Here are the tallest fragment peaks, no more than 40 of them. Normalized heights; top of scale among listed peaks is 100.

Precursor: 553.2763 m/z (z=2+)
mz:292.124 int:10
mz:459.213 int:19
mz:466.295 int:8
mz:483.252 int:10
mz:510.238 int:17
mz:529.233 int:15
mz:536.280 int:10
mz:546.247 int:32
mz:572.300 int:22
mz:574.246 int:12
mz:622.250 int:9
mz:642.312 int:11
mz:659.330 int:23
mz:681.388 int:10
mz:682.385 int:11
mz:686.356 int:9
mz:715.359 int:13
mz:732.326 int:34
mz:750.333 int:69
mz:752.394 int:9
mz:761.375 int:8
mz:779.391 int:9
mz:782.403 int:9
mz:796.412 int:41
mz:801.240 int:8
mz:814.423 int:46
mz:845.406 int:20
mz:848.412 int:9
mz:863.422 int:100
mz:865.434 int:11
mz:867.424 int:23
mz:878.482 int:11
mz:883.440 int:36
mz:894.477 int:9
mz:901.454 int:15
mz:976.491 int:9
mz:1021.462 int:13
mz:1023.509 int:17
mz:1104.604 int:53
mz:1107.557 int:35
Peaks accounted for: [(292.12, "y2"), (459.21, "int KNTD"), (466.30, "b4-H2O"), (622.25, "y5"), (681.39, "b6-H2O"), (682.39, "b6-NH3"), (732.33, "y6-H2O"), (750.33, "y6"), (796.41, "b7-H2O"), (814.42, "b7"), (845.41, "y7-H2O"), (863.42, "y7"), (883.44, "b8-H2O"), (901.45, "b8"), (976.49, "y8")]
Assignment: EIIKNTDSW (confidence 99%)
Mods: none | Elemental formula: C49H76N12O17 | Calculated monoisotopic mass: 1104.5451 Da | Mass error: -6.4 ppm | Explained intensity: 53% | Cleavages seen: 6 of 8 | Source protein: Ribonuclease 3 (DROSHA, Q9NRR4) | Species: Homo sapiens | Precursor neutral mass: 1104.538 Da | Order taken from the database: N5-D7

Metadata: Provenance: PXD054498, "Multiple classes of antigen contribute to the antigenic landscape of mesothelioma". Biological source: Homo sapiens. Sample details: material: pleural effusion cells; clinical group: epithelioid malignant pleural mesothelioma; extract: HLA class I peptides (W6/32 immunoprecipitation). No protease was used to prepare these peptides. The data come from Bruker Daltonics timsTOF series.